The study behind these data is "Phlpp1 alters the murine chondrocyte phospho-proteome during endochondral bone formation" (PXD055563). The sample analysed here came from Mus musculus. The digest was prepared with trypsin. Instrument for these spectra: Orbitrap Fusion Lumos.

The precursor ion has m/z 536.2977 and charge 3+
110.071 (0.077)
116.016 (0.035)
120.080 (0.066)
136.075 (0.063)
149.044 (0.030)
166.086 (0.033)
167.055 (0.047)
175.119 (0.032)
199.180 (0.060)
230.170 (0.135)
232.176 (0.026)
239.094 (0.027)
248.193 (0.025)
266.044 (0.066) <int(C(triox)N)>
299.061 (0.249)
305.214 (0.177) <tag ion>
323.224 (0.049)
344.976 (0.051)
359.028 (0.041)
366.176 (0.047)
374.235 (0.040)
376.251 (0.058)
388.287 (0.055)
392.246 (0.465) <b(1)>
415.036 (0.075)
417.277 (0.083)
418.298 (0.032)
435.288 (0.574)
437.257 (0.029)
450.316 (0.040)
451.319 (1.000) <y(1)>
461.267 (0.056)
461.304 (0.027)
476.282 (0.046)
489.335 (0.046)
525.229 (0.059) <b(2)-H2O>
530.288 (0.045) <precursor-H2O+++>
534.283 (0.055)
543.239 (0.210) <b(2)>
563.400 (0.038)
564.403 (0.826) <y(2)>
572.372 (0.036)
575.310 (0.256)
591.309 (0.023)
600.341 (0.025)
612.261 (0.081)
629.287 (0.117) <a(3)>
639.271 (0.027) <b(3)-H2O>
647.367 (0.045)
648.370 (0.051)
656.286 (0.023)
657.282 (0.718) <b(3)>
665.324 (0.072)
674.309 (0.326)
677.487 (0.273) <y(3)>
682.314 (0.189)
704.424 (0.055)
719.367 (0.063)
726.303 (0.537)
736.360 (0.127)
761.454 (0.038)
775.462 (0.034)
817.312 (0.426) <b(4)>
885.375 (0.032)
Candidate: (tmtpro)-SC(triox)NC(cam)LLLK(tmtpro)
Estimated confidence: 0.90
PTMs: a TMTpro tag on the N-terminus, trioxidation on C2, carbamidomethylation on C4 and a TMTpro tag on K8
Chemical formula: C55[13C]14H121N13[15N]4O21S2
Precursor mass error: -0.2 ppm
Source protein: Alpha-enolase (Eno1, P17182)
Protein positions: 336-343
Organism: Mus musculus
Neutral mass: 1605.871 Da